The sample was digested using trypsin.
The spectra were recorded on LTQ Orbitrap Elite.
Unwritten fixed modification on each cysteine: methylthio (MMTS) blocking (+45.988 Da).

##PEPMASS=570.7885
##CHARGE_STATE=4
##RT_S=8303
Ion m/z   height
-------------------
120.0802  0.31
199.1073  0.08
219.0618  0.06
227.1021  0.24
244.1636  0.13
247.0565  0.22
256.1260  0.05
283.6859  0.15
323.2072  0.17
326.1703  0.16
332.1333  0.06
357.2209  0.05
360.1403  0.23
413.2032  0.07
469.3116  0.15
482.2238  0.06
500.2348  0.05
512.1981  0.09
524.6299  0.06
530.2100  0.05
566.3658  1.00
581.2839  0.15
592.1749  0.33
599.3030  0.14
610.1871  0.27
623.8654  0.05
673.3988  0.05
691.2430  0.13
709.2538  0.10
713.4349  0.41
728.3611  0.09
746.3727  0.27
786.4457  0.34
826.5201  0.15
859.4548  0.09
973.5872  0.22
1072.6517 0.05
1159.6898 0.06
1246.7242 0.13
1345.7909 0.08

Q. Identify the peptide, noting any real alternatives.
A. PCICTVPEVSSVFIFPPKPK 99%

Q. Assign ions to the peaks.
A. 566.3658 y5, 713.4349 y6, 786.4457 y14++, 592.1749 b5-H2O, 120.0802 imm F, 610.1871 b5, 227.1021 int(PE), 360.1403 b3, 247.0565 b2, 973.5872 y8, 323.2072 int(PPK), 326.1703 int(VPE), 283.6859 y5++, 826.5201 y7, 469.3116 y4, 599.3030 int(PEVSSV), 1246.7242 y11, 691.2430 b6-H2O, 244.1636 y2, 709.2538 b6, 728.3611 y19+++, 199.1073 int(PE-CO), 1345.7909 y12, 413.2032 int(PEVS), 1159.6898 y10, 524.6299 y14+++, 219.0618 a2, 500.2348 int(PEVSS), 1072.6517 y9, 673.3988 y12++, 623.8654 y11++, 357.2209 y6++

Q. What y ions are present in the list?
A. y2, y4, y5, y6, y7, y8, y9, y10, y11, y12, y14 and y19.

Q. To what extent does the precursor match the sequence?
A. A theoretical m/z of 570.7879 puts the error at +1.0 ppm.

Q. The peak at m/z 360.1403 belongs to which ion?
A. m/z 360.1403 corresponds to b3, i.e. the first 3 residues (PCI), charge 1+.

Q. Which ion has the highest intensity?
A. What appears at m/z 566.3658 is y5, namely the last 5 residues (PPKPK), charge 1+.